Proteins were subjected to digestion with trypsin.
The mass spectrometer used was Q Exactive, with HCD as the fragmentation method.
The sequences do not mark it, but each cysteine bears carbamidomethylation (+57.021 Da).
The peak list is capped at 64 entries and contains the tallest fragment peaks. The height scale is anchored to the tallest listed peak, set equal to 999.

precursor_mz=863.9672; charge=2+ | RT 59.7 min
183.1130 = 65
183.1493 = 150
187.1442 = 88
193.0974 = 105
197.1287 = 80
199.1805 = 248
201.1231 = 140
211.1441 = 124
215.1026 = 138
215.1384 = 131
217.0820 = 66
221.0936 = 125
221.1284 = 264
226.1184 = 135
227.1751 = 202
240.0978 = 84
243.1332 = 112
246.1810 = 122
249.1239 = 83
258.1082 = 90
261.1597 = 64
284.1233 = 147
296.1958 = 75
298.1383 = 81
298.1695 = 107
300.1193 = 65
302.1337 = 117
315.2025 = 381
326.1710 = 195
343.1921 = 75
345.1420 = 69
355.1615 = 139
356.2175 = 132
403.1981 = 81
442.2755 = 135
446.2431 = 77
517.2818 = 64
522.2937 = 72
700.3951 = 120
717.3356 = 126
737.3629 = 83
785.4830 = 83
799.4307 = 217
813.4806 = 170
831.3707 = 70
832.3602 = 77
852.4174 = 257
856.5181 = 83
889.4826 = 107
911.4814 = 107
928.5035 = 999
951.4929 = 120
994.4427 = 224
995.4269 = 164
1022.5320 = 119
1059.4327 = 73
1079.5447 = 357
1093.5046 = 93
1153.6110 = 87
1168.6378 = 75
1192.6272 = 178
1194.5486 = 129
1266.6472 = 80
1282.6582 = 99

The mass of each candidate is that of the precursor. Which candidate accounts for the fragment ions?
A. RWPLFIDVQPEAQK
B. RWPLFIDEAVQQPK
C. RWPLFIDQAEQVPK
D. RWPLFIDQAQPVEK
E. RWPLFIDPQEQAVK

RWPLFIDPQEQAVK, labeled E. Matched b and y ions: 5 for A, 5 for B, 5 for C, 5 for D and 8 for E.

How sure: 0.99
Annotated peaks:
* 246.1810 = y2
* 326.1710 = int IDP
* 343.1921 = b2
* 355.1615 = int PQE
* 700.3951 = b5
* 785.4830 = a6
* 799.4307 = y7
* 813.4806 = b6
* 911.4814 = b7-17
* 928.5035 = b7
* 1153.6110 = b9
* 1282.6582 = b10